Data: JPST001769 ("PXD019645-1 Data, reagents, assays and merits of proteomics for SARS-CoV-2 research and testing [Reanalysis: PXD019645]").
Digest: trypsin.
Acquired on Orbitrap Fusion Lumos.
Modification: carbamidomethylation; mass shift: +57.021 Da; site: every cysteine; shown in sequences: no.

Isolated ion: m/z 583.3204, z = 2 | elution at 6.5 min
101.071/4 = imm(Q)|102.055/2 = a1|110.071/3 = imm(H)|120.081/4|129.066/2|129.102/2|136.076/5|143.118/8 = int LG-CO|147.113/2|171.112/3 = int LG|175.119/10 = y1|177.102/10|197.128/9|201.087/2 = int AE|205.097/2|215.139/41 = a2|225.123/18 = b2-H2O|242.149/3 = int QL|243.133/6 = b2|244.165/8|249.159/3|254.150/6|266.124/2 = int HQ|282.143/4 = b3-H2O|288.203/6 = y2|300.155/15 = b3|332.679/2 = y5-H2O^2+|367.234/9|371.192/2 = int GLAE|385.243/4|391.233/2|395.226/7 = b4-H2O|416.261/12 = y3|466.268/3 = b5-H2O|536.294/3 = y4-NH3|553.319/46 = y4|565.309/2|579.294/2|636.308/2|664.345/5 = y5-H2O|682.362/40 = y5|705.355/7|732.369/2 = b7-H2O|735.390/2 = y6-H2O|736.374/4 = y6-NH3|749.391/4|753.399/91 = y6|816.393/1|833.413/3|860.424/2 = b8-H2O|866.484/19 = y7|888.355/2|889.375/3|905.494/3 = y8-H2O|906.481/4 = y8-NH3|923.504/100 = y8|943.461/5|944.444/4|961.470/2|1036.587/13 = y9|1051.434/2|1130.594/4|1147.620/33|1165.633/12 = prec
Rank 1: ELGLAEHQLR
Estimated confidence: high, 99%
Calculated mass: 1164.6251 Da; Share of listed intensity explained: 78%; Cleavages seen: 9 of 9; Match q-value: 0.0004; Precursor neutral mass: 1164.626 Da